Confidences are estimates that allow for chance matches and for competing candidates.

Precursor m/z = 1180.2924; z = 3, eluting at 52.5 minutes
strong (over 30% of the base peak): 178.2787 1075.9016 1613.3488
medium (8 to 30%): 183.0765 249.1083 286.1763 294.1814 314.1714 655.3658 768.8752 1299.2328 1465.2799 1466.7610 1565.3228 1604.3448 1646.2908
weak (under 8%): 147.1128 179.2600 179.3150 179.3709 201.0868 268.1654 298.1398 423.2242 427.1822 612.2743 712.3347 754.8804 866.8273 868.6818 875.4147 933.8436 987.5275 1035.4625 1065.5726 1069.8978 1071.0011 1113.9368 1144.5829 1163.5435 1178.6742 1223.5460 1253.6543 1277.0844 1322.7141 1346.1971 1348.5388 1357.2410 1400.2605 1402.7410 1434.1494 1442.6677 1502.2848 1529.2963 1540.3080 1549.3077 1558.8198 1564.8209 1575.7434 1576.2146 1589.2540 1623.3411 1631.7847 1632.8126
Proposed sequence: [Acetyl]-SAIPAEESDQLLIRPLGAGQEVGRSC[Carbamidomethyl]IILEFK 90%
Mods: acetylation on the N-terminus and carbamidomethylation on C26
Elemental formula: C155H256N42O50S
Monoisotopic mass: 3537.8501 Da
Mass error: +1.5 ppm
Bonds covered: 12 of 31
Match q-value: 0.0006
Stretches of unproven order: S1-A2, S8-D9, Q10-I13, P15-I28
Peak annotations: 147.1128: y1, 294.1814: y2, 423.2242: y3, 987.5275: y18++, 1065.5726: y19++, 1299.2328: y23++, 1400.2605: y25++, 1529.2963: y27++, 1564.8209: y28++, 1613.3488: y29++, 1075.9016: y29+++, 201.0868: b2, 314.1714: b3, 1502.2848: b28++, 1558.8198: b29++, 1623.3411: b30++, 1604.3448: y29-H2O++, 183.0765: b2-H2O, 286.1763: a3, 268.1654: int(PLG), 298.1398: int(PAE), 427.1822: int(PAEE), 1565.3228: y28++ isotope

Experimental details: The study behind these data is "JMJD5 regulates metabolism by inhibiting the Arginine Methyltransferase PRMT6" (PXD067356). Organisms in this study: Homo sapiens and Mus musculus. Sample details: genotype: JMJD5 catalytically dead mutant. Proteolytic enzyme: trypsin. Run on Orbitrap Fusion Lumos, fragmented with HCD.